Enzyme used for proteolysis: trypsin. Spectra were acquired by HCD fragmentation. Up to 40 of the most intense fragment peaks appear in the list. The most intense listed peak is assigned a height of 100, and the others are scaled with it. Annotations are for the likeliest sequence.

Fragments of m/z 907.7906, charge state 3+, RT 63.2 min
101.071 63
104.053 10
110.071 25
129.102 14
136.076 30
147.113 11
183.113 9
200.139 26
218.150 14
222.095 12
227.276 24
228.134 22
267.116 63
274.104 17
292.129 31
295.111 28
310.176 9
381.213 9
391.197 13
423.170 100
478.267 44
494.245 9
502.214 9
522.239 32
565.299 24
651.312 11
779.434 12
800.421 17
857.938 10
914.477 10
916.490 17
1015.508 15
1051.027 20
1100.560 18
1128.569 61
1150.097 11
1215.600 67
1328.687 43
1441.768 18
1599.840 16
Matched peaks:
| m/z | ion |
|---|---|
| 147.113 | y1 |
| 218.150 | y2 |
| 381.213 | y3 |
| 478.267 | y4 |
| 565.299 | y5 |
| 779.434 | y7 |
| 916.490 | y8 |
| 1128.569 | y10 |
| 1215.600 | y11 |
| 1328.687 | y12 |
| 1441.768 | y13 |
| 1599.840 | y15 |
| 800.421 | y15++ |
| 857.938 | y16++ |
| 914.477 | y17++ |
| 1015.508 | y19++ |
| 1051.027 | y20++ |
| 1100.560 | y21++ |
| 1150.097 | y22++ |
| 295.111 | b2 |
| 423.170 | b3 |
| 522.239 | b4 |
| 129.102 | y1-H2O |
| 200.139 | y2-H2O |
| 267.116 | a2 |
| 494.245 | a4 |
| 228.134 | internal QV |
| 274.104 | internal ASD |
| 292.129 | internal YQ |
| 391.197 | internal YQV |
| 651.312 | internal PDHTLS |
| 101.071 | Imm-Q |
| 104.053 | Imm-M |
| 110.071 | Imm-H |
| 136.076 | Imm-Y |
Sequences that fit:
1. MYQVVASDLDGTLLSPDHTLSPYAK, probability 99%
PTMs: none | Elemental formula: C121H189N29O40S | Theoretical neutral mass: 2720.3367 Da | Residues whose order the peaks leave open: M1-Y2, S7-D8, G11-T12, P16-D17, T19-L20